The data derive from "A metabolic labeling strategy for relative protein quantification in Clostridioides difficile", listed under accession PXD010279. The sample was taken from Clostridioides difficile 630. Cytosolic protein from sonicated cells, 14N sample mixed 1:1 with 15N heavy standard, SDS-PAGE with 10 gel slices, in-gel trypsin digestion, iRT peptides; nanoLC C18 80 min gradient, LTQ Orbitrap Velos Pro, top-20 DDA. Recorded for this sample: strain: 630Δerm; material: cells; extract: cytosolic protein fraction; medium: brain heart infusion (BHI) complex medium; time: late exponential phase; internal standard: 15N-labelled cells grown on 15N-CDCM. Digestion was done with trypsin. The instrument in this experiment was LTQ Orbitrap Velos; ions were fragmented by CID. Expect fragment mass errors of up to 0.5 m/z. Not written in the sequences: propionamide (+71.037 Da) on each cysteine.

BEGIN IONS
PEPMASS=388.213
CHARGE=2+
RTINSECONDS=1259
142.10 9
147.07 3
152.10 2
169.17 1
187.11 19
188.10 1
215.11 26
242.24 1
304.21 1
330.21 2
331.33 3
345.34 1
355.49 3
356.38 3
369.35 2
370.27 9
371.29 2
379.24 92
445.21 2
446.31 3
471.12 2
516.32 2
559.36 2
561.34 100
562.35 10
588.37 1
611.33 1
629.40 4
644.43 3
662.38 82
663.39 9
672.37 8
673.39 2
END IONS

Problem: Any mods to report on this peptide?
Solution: No, there is none to report.

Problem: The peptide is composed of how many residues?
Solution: It has 7 residues.

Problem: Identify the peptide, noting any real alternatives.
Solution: ITDDAIK
Confidence: secure

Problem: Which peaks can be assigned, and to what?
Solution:
147.07,y1
187.11,a2
215.11,b2
331.33,y3
379.24,parent-H2O^2+
445.21,b4
446.31,y4
561.34,y5
562.35,y5 isotope
629.40,b6
644.43,y6-H2O
662.38,y6
663.39,y6 isotope

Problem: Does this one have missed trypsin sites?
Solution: Zero.

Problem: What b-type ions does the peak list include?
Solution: b2, b4 and b6.